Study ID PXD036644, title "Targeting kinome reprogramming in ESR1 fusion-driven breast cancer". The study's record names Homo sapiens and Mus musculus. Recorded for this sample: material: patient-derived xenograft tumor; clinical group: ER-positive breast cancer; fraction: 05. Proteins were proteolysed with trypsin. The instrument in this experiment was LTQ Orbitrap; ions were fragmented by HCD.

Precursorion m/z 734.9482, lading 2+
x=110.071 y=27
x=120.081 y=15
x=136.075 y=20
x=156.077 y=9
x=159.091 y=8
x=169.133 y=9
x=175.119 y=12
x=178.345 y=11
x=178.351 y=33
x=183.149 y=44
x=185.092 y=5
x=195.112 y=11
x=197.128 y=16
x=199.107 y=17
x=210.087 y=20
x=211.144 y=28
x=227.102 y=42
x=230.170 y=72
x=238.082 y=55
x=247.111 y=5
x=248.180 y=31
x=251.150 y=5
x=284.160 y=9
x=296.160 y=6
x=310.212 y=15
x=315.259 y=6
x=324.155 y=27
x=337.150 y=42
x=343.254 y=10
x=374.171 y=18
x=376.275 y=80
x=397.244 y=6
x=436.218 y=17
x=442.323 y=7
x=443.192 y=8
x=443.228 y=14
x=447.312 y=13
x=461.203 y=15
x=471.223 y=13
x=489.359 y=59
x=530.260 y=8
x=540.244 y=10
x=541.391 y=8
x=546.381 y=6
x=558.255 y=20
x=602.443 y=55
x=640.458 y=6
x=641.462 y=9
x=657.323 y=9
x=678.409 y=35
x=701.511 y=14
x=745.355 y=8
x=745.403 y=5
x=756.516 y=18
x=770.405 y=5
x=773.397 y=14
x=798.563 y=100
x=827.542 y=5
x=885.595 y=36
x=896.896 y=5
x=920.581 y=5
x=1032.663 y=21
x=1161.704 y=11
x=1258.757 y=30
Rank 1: LPPEFSPVIIK[TMT6plex] 99%
PTMs: a TMT 6/10/11-plex tag on K11 | Theoretical neutral mass: 1467.8904 Da | Precursor error: -5.8 ppm | Matched intensity: 64% | Bond coverage: 10 of 10 | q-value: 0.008 | From protein: Constitutive coactivator of PPAR-gamma-like protein 1 (FAM120A, Q9NZB2) | Position in protein: 633-643 | Species: Homo sapiens
Peaks accounted for: y5 (798.563) | y1 (376.275) | whole tag (230.170) | y2 (489.359) | y3 (602.443) | a2 (183.149) | PE internal (227.102) | y6 (885.595) | y10++ (678.409) | y9 (1258.757) | b2 (211.144) | PPE internal (324.155) | y7 (1032.663) | PPEFS internal (558.255) | PEF internal (374.171) | PE-CO internal (199.107) | PV internal (197.128) | immonium F (120.081) | PVI internal (310.212) | PEFS internal (461.203) | y4 (701.511) | PPEF internal (471.223) | PP internal (195.112) | y8 (1161.704) | PV-CO internal (169.133) | PEFSPV internal (657.323) | SPV internal (284.160) | SPVI internal (397.244) | SP internal (185.092)